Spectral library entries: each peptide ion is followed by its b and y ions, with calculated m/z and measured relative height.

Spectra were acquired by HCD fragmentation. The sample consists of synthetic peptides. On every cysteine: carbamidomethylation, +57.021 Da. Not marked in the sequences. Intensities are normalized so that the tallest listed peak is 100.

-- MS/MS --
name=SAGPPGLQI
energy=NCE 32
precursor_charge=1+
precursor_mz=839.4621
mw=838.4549
Mass  RA  Annotation
159.076  1  b2+
216.098  4  b3+
260.160  5  y2+
313.151  9  b4+
373.245  2  y3+
410.203  5  b5+
467.225  10  b6+
527.319  27  y5+
580.309  35  b7+
624.372  100  y6+
681.393  31  y7+
708.367  15  b8+
752.430  1  y8+

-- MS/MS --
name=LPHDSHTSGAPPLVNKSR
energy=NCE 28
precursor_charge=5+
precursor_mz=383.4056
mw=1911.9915
Mass  RA  Annotation
175.119  21  y1+
211.144  43  b2+
252.648  10  y4++
262.151  26  y2+
271.836  13  y7+++
302.182  9  y5++
344.164  7  b6++
358.724  7  y6++
367.509  17  b11+++
390.246  32  y3+
407.251  67  y7++
502.233  4  b10++
504.289  100  y4+
550.760  100  b11++
599.286  5  b12++
603.357  43  y5+
716.441  10  y6+
813.494  10  y7+

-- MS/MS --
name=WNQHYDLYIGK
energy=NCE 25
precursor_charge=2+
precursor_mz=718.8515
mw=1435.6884
Mass  RA  Annotation
147.113  19  y1+
204.134  100  y2+
301.130  27  b2+
317.218  42  y3+
429.188  14  b3+
479.214  1  b7++
480.282  19  y4+
504.761  6  y8++
560.746  3  b8++
566.247  17  b4+
568.790  18  y9++
593.366  23  y5+
617.288  8  b9++
625.812  47  y10++
645.799  2  b10++
708.393  19  y6+
729.310  13  b5+
844.337  20  b6+
871.456  37  y7+
957.421  22  b7+
1008.515  45  y8+
1120.485  44  b8+
1136.573  19  y9+
1233.569  42  b9+
1250.616  6  y10+
1290.590  9  b10+

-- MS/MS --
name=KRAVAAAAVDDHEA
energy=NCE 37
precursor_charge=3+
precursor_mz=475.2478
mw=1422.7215
Mass  RA  Annotation
143.105  2  b2++
219.098  1  y2+
228.158  3  b4++
263.677  14  b5++
285.203  76  b2+
299.195  29  b6++
334.714  21  b7++
343.143  6  y6++
356.156  49  y3+
356.240  22  b3+
370.232  5  b8++
455.309  19  b4+
471.183  31  y4+
526.346  66  b5+
586.210  80  y5+
597.383  100  b6+
668.420  78  b7+
685.279  42  y6+
739.457  40  b8+
756.316  30  y7+
827.353  10  y8+
1068.580  3  b11+

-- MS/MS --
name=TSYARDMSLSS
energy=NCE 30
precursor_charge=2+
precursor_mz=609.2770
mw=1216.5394
Mass  RA  Annotation
106.050  26  y1+
189.087  28  b2+
193.082  100  y2+
306.166  4  y3+
352.150  3  b3+
393.198  1  y4+
413.182  2  b7++
423.187  1  b4+
456.698  10  b8++
513.240  6  b9++
515.237  1  y9++
556.756  14  b10++
579.289  5  b5+
694.315  6  b6+
795.367  6  y7+
825.356  16  b7+
866.404  14  y8+
912.388  60  b8+
1025.472  78  b9+
1029.467  22  y9+
1112.504  8  b10+
1116.499  3  y10+

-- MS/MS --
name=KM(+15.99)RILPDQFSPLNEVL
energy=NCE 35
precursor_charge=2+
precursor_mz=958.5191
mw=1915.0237
Mass  RA  Annotation
132.102  14  y1+
231.170  24  y2+
276.138  6  b2+
432.239  15  b3+
499.776  16  b8++
545.323  15  b4+
573.310  22  b9++
616.826  47  b10++
658.407  100  b5+
665.353  32  b11++
684.393  43  y6+
721.895  29  b12++
778.916  38  b13++
843.438  70  b14++
870.487  61  b7+
892.972  16  b15++
998.545  20  b8+
1145.614  29  b9+
1232.646  35  b10+

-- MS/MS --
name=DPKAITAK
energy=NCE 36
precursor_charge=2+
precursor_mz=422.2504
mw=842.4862
Mass  RA  Annotation
147.113  100  y1+
218.150  11  y2+
319.198  28  y3+
364.737  34  y7++
503.319  54  y5+
631.414  44  y6+